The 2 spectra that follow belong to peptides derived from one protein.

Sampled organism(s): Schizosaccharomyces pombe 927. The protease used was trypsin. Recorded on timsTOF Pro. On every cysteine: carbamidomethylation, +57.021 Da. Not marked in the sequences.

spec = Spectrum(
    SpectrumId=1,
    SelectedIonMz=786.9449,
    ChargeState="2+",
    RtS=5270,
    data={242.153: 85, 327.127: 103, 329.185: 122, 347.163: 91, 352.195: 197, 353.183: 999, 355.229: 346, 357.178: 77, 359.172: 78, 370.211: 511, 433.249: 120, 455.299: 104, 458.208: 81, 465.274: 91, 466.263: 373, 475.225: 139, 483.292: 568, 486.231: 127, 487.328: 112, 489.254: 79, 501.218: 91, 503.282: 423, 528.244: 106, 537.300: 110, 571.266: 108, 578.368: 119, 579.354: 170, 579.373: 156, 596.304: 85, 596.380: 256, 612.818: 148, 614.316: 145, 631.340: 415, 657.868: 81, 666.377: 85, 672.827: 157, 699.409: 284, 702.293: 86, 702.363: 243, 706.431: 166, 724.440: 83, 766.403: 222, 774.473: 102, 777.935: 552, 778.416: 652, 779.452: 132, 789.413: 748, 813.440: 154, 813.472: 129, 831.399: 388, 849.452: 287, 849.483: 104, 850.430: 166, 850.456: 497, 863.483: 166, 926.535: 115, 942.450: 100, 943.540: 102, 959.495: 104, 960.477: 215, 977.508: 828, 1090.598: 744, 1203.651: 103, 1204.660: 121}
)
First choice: QLQLLQAFQAGDIK (confidence 99%)
Fragment ions:
b2 242.15
b3-H2O 352.20
b3-NH3 353.18
b3 370.21
a4 455.30
b4-H2O 465.27
b4-NH3 466.26
b4 483.29
y9²⁺ 489.25
y5 503.28
b5-H2O 578.37
b5-NH3 579.35
b5 596.38
y6-NH3 614.32
y6 631.34
y12-NH3²⁺ 657.87
y12²⁺ 666.38
b6-H2O 706.43
b6 724.44
precursor-H2O²⁺ 777.94
y7 778.42
y8 849.45
y9-H2O 959.50
y9-NH3 960.48
y9 977.51
y10 1090.60
y11 1203.65
y11 M+1 1204.66
Likely co-fragmented peptide: DLQQYINPDNILK, charge 2, m/z 787.41; its peaks: b3 357.18, y4 487.33, y6 699.41, y8 926.54

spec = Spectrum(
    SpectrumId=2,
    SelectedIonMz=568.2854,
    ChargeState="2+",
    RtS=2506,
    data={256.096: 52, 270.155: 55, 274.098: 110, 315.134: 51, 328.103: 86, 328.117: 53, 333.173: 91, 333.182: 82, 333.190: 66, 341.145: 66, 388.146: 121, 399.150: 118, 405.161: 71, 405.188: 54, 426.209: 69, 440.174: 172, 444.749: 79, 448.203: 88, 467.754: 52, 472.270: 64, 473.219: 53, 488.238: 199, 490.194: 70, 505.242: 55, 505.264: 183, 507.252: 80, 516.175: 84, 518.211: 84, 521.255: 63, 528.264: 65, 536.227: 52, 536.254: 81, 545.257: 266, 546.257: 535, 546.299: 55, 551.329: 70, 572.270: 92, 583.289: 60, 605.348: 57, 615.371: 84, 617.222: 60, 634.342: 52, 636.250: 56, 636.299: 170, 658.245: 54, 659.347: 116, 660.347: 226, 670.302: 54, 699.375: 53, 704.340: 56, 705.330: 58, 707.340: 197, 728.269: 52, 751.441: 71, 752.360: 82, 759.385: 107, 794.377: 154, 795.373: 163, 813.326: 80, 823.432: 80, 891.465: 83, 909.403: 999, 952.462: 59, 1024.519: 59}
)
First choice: LIDSAMQTEK (confidence 99%)
Fragment ions:
y4-NH3 488.24
y4 505.26
y5 636.30
y6 707.34
b7 759.39
y7 794.38
y8 909.40

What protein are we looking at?
Oxysterol-binding protein homolog C2F12.05c (SPBC2F12.05c, O14340).

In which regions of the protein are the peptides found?
QLQLLQAFQAGDIK (28-41), LIDSAMQTEK (424-433).

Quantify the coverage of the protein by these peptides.
Residue count: 24 covered of 1310 total (2%).